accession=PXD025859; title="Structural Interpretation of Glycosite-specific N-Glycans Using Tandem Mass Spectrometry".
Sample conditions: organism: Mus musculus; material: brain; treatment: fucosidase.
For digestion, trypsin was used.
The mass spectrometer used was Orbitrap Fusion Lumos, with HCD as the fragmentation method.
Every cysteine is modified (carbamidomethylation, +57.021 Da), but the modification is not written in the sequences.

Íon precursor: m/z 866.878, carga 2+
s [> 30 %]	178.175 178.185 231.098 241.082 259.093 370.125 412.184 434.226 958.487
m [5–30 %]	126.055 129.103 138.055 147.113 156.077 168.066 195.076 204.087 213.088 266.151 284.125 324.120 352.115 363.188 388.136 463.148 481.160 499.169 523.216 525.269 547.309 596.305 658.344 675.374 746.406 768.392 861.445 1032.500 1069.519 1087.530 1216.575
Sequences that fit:
#1 EEEEEEPDAQLASEK - 99%
Theoretical neutral mass: 1731.7323 Da
Matched intensity: 62%
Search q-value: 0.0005
Protein match: Sorting nexin-25 (Snx25, Q3ZT31)
Residues: 403-417
Protein's organism: Mus musculus
Precursor neutral mass: 1731.741 Da
Peak identities:
ion	m/z
y1	147.113
y3	363.188
y4	434.226
y5	547.309
y6	675.374
y7	746.406
y9	958.487
y10	1087.530
y11	1216.575
b2	259.093
b3	388.136
y1-H2O	129.103
y6-NH3	658.344
y10-H2O	1069.519
b2-H2O	241.082
b3-H2O	370.125
b4-H2O	499.169
a2	231.098
int PD	213.088
int PDA	284.125
int PDAQ	412.184
int PDAQL	525.269
int PDAQLA	596.305